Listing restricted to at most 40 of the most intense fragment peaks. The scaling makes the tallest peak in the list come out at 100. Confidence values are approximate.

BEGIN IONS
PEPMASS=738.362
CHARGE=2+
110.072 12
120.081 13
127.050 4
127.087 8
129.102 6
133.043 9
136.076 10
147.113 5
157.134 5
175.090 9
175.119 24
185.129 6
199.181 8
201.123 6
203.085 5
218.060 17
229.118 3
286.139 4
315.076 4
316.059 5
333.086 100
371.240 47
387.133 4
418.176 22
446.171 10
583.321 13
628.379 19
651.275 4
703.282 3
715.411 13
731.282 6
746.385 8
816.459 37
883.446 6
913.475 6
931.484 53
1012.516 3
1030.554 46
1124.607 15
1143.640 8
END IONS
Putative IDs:
  C(+57.02)GDIVDTSPATAIR | 99%
Molecular formula: C60H102N18O23S | Theoretical neutral mass: 1474.7086 Da | Bond coverage: 8 of 13 | Termini: one end was not made by the enzyme | Order not shown by the fragments: C1-G2, P9-I13
Peak labels: 133.043 = a1; 157.134 = AI-CO internal; 175.119 = y1; 185.129 = AI internal; 201.123 = DI-CO internal; 218.060 = b2; 229.118 = DI internal; 286.139 = GDI internal; 315.076 = b3-H2O; 333.086 = b3; 418.176 = a4; 446.171 = b4; 628.379 = y6; 715.411 = y7; 816.459 = y8; 913.475 = y9-H2O; 931.484 = y9; 1030.554 = y10; 1143.640 = y11

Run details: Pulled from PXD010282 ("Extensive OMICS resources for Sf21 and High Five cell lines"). Organisms in this study: Spodoptera frugiperda and Trichoplusia ni. Conditions of this sample: strain: Sf21; material: cells; extract: tryptic peptides, high pH reversed-phase prefractionated; method: MaxQuant Andromeda peak list, HCD FTMS. Digestion was done with trypsin. Multiply charged fragments may be listed at their singly charged m/z, since the data were charge-deconvoluted.